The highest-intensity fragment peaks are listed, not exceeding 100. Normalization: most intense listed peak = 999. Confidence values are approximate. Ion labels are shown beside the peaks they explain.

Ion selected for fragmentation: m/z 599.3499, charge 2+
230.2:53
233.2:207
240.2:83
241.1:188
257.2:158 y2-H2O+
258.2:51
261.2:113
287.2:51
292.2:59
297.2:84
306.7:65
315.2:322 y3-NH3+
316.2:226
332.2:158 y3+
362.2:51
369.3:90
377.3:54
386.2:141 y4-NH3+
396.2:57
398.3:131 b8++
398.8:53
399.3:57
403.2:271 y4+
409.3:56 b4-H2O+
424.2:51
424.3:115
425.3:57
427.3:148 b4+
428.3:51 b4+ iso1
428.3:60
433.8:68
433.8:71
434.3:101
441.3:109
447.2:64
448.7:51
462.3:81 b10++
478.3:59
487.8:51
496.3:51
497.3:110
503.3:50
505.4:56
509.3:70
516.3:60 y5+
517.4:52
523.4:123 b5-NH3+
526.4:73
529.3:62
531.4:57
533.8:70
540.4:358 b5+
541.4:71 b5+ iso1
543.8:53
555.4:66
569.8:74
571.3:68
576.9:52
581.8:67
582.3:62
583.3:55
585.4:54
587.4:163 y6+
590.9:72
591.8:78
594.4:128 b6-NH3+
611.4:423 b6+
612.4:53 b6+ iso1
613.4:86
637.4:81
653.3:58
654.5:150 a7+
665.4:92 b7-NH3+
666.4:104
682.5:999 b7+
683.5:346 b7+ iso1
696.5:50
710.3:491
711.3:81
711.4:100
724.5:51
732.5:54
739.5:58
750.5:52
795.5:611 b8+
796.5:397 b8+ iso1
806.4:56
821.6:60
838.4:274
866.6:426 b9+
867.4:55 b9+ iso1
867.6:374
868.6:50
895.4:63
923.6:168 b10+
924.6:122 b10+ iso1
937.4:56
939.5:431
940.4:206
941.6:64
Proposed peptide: VAAK(+57.02)IAALAGQQ, probability 0.85
Elemental formula: C52H92N16O16
Error: -2.1 ppm
Explained intensity: 48%
Precursor neutral mass: 1196.685 Da
Order not shown by the fragments: V1-K4

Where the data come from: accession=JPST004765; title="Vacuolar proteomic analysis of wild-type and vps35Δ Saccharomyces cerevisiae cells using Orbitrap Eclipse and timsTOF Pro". Species sampled: Saccharomyces cerevisiae. Experimental condition: strain: BY4741; material: isolated vacuoles; genotype: vps35 deletion; time: stationary phase. The proteins underwent trypsin digestion. Fragment masses are of low resolution, good to about 0.5 m/z.